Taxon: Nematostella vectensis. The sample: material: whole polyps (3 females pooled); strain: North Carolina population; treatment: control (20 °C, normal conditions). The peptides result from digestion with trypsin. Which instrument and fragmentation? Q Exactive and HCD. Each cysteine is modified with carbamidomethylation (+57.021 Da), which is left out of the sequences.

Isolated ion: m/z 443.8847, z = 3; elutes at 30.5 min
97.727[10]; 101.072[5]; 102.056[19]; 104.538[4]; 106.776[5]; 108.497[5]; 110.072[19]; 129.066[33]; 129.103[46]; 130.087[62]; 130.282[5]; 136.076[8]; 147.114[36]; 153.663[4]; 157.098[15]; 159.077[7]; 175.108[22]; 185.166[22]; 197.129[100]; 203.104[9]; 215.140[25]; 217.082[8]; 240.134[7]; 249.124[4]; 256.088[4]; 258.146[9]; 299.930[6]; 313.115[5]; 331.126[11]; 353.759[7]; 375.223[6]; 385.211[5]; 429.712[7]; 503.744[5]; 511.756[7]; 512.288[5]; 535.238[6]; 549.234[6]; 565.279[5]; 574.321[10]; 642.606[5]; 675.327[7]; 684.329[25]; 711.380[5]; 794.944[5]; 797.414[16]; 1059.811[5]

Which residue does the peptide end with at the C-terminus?
Lysine (K)

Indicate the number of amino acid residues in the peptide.
13 residues in total.

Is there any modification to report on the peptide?
None to report.

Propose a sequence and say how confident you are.
TTGGTDIGDHVEK, very high, 99%

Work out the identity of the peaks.
130.087 → y1-NH3+
129.103 → y1-H2O+
147.114 → y1+
684.329 → y6+
175.108 → a2+
110.072 → H immonium
102.056 → E immonium
797.414 → y7+
331.126 → int GGTD
258.146 → y2-H2O+
203.104 → b2+
375.223 → y3+
512.288 → y4+

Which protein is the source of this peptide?
Actin interacting protein 3-like C-terminal domain-containing protein (NEMVEDRAFT_v1g240865, A7RUX7), residues 79 to 91.

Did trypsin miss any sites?
It has none.

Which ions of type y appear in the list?
y1, y3, y4, y6 and y7.